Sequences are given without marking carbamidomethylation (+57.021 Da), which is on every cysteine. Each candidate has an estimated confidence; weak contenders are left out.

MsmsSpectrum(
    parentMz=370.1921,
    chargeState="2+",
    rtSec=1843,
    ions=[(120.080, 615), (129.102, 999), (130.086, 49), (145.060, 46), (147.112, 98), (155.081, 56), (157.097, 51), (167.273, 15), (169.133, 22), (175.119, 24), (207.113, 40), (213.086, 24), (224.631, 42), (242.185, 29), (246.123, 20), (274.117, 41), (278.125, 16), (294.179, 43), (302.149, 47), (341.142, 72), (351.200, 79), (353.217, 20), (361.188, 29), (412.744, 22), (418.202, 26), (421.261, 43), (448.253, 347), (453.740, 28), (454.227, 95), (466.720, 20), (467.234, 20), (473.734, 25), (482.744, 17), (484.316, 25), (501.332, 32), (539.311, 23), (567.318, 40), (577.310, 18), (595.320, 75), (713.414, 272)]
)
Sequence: GSFPGFK (high)
Modifications: none; Elemental formula: C36H50N8O9; Calculated monoisotopic mass: 738.3701 Da; Mass error: -0.6 ppm; Intensity explained: 71%; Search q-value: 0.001; Protein's organism: Caenorhabditis elegans; Measured neutral mass: 738.370 Da; Order not fixed by the main ion series: G1-S2
What each peak is: 147.112 is y1 +K, 294.179 is y2 +F, 351.200 is y3 +G, 448.253 is y4 +P, 224.631 is y4^2, 595.320 is y5 +F, 145.060 is b2 +GS, 129.102 is y1-H2O, 130.086 is y1-NH3, 274.117 is b3-H2O, 361.188 is precursor-H2O^2, 155.081 is int(PG), 302.149 is int(FPG), 120.080 is imm(F)

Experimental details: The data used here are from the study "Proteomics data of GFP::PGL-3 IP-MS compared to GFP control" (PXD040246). Biological source: Caenorhabditis elegans. The peptides come from proteins digested with trypsin. Recorded with HCD fragmentation (instrument: Orbitrap Exploris 480).